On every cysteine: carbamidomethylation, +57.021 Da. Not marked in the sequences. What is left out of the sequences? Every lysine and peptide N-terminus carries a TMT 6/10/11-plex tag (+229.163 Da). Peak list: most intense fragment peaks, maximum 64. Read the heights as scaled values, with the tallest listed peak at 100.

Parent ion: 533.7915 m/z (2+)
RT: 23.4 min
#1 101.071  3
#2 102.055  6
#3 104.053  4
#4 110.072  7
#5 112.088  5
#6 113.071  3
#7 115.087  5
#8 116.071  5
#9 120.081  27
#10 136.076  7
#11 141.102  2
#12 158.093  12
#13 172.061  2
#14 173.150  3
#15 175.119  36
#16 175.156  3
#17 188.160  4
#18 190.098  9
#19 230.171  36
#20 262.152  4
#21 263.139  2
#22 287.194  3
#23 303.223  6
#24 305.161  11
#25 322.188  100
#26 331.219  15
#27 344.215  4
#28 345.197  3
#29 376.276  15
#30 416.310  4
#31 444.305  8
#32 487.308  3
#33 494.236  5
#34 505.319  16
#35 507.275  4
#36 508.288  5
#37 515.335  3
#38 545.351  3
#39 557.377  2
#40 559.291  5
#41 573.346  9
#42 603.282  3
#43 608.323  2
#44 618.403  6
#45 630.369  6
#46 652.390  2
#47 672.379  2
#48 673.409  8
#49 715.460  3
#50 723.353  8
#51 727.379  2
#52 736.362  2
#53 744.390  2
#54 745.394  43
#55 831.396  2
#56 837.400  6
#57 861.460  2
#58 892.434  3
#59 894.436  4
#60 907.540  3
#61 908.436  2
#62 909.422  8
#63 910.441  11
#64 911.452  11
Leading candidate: TIEGDFR [secure]
Molecular formula: C44[13C]4H76N11[15N]O15
Monoisotopic mass: 1065.5658 Da
Mass error: +2.5 ppm
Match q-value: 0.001
From protein: Aggrecan core protein (ACAN, P16112)
Organism: Homo sapiens
Observed mass: 1065.568 Da
What each peak is: 175.119 is y1, 322.188 is y2, 494.236 is y4, 736.362 is y6, 331.219 is b1, 444.305 is b2, 573.346 is b3, 630.369 is b4, 745.394 is b5, 158.093 is y1-NH3, 305.161 is y2-NH3, 727.379 is b5-H2O, 303.223 is a1, 416.310 is a2, 545.351 is a3, 102.055 is imm. E, 112.088 is imm. R-NH3, 120.081 is imm. F, 230.171 is cleaved tag

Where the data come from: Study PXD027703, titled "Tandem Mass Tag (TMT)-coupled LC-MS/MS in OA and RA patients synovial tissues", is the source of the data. The sample was prepared from Homo sapiens. Recorded for this sample: run type: fraction series; material: synovial tissue; mixed groups: rheumatoid arthritis pools and osteoarthritis pools; extract: high pH reversed-phase peptide fraction. Proteins were proteolysed with trypsin. Instrument used: Q Exactive. Fragmentation used: HCD.